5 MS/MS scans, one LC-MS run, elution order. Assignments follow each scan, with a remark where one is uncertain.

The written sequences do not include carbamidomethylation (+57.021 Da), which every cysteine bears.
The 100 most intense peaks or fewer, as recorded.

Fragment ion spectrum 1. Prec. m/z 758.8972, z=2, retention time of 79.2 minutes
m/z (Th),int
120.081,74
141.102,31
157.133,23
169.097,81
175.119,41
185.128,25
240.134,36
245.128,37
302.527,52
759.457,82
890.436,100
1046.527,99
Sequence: unidentified

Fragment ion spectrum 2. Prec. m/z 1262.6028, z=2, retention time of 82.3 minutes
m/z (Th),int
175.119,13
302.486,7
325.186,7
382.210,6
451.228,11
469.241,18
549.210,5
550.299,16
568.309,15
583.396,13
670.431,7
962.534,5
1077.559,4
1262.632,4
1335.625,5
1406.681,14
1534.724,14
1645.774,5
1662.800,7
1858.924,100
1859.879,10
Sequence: no confident match

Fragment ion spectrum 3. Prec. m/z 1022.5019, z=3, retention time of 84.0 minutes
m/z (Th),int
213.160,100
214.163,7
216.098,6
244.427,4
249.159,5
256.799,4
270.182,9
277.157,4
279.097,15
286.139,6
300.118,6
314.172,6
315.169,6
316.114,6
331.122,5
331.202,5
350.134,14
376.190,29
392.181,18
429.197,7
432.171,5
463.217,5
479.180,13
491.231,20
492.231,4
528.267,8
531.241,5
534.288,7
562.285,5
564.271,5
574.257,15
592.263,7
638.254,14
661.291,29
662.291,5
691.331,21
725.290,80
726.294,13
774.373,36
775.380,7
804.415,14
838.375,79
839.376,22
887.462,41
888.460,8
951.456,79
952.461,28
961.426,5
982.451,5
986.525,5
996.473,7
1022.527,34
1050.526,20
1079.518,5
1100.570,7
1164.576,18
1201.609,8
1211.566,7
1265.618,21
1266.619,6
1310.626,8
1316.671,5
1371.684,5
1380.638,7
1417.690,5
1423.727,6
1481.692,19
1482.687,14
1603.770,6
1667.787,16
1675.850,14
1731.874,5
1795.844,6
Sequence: unassigned

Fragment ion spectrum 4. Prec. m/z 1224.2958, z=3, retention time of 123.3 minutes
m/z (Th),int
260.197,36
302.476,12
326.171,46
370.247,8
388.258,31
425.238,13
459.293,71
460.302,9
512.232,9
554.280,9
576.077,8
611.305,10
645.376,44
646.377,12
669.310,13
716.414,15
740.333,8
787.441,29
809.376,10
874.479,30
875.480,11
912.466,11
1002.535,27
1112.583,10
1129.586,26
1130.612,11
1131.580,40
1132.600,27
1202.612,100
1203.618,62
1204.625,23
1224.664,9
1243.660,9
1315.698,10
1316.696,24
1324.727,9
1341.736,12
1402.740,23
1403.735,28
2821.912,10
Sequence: no confident match
Several fragments fit a peptide of similar m/z: SLLSANSSAVQAIVGEPEVVEDASIAEQSAAWAQLK [z=3] - y2 260.197, y3 388.258, y4 459.293, y5 645.376, y6 716.414, y7 787.441, y8 874.479, y9 1002.535, b12 1129.586, y10 1131.580, y11 1202.612, y12 1315.698, b14 1341.736, y13 1402.740

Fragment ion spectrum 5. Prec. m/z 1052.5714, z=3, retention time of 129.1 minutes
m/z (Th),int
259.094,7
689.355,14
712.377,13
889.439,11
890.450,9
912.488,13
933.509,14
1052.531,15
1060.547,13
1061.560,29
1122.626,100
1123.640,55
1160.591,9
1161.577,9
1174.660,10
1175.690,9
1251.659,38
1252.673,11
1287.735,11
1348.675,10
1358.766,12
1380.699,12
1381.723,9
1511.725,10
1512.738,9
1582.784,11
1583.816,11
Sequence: no peptide assigned
Several fragments fit a peptide of similar m/z: DVIQNHLLQLLALTAMEEPISLSAEHLR [z=3] - y6 712.377, y8 912.488, b8 933.509, y10 1122.626, b10 1174.660, b11 1287.735, y14 1582.784

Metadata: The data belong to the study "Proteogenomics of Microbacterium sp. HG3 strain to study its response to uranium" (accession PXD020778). Organism of origin: Microbacterium sp. Sample conditions: strain: HG3. Enzyme used for proteolysis: trypsin. What were the spectra measured on? Q Exactive HF.